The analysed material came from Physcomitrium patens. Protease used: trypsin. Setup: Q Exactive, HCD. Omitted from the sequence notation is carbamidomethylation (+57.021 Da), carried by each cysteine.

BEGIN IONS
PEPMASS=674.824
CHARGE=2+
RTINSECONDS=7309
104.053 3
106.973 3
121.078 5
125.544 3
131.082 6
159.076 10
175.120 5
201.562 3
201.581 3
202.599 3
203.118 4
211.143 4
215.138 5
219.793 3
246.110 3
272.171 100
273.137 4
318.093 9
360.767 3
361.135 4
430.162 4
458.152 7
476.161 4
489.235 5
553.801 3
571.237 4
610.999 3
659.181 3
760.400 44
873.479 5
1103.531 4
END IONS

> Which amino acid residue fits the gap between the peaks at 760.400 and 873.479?
A difference of 113.079 is observed; it matches leucine or isoleucine (L/I), residue mass 113.084.

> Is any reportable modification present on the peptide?
No modification to report.

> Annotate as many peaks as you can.
175.120 (y(1)), 272.171 (y(2)), 760.400 (y(6)), 873.479 (y(7)), 1103.531 (y(9)), 159.076 (b(2)), 246.110 (b(3)), 361.135 (b(4)), 476.161 (b(5)), 458.152 (b(5)-H2O), 571.237 (b(6)-H2O), 131.082 (a(2)), 211.143 (int LP), 318.093 (int SDD), 489.235 (int PLYD)

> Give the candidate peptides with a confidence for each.
TGSDDLPLYDPR
P(correct): 99%

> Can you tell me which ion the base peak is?
m/z 272.171 corresponds to y(2), i.e. the last 2 residues (PR), charge 1+.

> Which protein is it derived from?
Purple acid phosphatase (LOC112275952, A0A7I4FFY1), residues 120 to 131.

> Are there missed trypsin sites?
Count: 0.

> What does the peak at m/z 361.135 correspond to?
m/z: 361.135 | Ion: b(4) | Description: the first 4 residues (TGSD), charge 1+